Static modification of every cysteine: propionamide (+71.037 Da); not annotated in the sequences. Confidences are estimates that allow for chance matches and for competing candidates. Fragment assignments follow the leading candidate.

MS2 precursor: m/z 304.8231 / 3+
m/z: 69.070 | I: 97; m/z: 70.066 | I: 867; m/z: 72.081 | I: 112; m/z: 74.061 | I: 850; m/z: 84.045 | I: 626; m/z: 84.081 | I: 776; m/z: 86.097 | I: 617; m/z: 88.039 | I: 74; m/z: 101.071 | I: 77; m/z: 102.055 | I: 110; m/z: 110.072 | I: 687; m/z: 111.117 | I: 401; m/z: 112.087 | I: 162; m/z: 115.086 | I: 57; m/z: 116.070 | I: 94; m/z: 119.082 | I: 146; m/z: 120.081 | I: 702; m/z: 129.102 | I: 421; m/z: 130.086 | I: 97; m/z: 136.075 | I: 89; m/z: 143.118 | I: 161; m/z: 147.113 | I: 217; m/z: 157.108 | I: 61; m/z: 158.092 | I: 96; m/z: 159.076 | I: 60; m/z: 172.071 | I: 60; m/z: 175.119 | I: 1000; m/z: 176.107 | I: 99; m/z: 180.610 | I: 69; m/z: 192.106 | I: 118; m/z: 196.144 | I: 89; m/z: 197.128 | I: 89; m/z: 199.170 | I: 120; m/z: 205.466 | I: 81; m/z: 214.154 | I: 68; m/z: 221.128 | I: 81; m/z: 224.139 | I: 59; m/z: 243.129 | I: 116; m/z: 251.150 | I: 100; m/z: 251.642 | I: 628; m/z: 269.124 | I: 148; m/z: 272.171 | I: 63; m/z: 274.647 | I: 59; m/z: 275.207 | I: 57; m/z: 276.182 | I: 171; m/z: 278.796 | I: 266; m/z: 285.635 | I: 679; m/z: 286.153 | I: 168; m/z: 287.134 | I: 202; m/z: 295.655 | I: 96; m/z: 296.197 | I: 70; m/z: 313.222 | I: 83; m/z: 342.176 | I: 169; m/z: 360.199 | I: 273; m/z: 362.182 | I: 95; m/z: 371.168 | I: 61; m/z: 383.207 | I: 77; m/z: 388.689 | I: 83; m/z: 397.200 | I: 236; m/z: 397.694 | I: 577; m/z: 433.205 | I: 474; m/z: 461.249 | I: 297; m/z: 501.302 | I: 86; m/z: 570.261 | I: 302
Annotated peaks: 175.119 (y1 +R) | 433.205 (y3 +EE) | 570.261 (y4 +H) | 285.635 (y4^2) | 342.176 (y5^2 +L) | 157.108 (y1-H2O) | 158.092 (y1-NH3) | 286.153 (y2-H2O) | 287.134 (y2-NH3) | 397.200 (y6-H2O^2) | 397.694 (y6-NH3^2) | 74.061 (a1) | 84.045 (E-H2O immonium) | 86.097 (L/I immonium) | 101.071 (Q immonium) | 102.055 (E immonium) | 110.072 (H immonium) | 112.087 (R-NH3 immonium)
Shortlist:
1) TQLHEER (strong, 95%)
Modifications: none
Chemical formula: C37H61N13O14
Monoisotopic mass: 911.4461 Da
Precursor error: +1.5 ppm
Matched intensity: 47%
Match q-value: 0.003
Source protein: Thyroid receptor-interacting protein 11 (TRIP11, Q15643)
Position in protein: 977-983
Species: Homo sapiens
Neutral mass: 911.447 Da

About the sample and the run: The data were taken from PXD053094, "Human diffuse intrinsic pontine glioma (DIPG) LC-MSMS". The sample derives from Homo sapiens. Experimental condition: material: anti-Flag immunoprecipitate from whole-cell lysate; extract: Flag affinity pull-down, SDS-PAGE gel bands. Proteins were digested with trypsin. Mass spectrometer: Q Exactive HF. Fragmentation method: HCD.